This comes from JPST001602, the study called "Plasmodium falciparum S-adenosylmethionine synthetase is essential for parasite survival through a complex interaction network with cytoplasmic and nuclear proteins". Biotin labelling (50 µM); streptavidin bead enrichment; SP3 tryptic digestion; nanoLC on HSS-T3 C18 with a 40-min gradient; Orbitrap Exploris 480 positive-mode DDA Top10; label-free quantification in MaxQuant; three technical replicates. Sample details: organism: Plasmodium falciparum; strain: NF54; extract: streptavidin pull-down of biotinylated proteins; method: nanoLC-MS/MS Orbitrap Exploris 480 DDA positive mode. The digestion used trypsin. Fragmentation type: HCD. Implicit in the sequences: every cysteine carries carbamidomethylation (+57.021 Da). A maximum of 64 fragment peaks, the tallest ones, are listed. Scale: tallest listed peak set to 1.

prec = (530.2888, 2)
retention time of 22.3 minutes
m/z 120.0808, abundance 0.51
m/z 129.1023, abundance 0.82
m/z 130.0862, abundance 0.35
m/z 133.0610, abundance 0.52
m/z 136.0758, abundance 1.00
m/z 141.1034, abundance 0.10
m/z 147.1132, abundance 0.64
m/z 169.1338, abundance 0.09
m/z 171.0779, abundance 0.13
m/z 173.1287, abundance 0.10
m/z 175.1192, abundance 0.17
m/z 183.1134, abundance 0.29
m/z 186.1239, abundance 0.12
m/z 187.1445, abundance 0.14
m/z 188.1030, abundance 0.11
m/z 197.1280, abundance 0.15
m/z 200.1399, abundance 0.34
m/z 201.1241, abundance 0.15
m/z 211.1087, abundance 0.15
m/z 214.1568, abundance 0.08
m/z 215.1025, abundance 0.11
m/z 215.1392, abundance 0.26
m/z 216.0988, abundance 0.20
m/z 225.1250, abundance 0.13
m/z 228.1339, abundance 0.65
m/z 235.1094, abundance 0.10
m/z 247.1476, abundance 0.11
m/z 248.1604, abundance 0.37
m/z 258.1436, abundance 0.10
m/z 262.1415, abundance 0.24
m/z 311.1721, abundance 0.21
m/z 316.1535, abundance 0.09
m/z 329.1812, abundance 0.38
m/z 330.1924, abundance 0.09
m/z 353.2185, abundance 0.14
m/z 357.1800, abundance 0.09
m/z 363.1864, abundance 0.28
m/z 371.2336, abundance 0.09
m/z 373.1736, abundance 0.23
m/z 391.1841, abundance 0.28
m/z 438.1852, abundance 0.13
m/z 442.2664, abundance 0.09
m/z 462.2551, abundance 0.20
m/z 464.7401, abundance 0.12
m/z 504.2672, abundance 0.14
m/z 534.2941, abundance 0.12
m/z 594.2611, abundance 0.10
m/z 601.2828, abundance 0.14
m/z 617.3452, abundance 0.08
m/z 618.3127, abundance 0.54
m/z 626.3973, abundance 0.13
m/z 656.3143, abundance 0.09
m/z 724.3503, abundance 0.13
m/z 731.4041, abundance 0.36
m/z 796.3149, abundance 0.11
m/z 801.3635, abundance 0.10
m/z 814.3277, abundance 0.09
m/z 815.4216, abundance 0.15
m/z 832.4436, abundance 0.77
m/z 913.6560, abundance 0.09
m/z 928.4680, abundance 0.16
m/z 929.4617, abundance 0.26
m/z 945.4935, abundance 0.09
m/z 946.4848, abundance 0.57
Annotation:
129.1023  y1-H2O
130.0862  y1-NH3
147.1132  y1
187.1445  int. TI-CO
188.1030  int. NT-CO
197.1280  int. TI-H2O
200.1399  a2
211.1087  b2-NH3
215.1392  int. TI
216.0988  int. NT
228.1339  b2
262.1415  y2
311.1721  b3-H2O
329.1812  b3
357.1800  int. NIE
373.1736  y3-H2O
391.1841  y3
442.2664  b4
464.7401  y8-H2O^2+
504.2672  y4
601.2828  y5-NH3
618.3127  y5
731.4041  y6
815.4216  y7-NH3
832.4436  y7
928.4680  y8-H2O
929.4617  y8-NH3
946.4848  y8
First choice: INTINIEDK - firm
Calculated monoisotopic mass: 1058.5608 Da
Matched intensity: 57%
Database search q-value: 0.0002
Observed mass: 1058.563 Da
Order taken from the database: none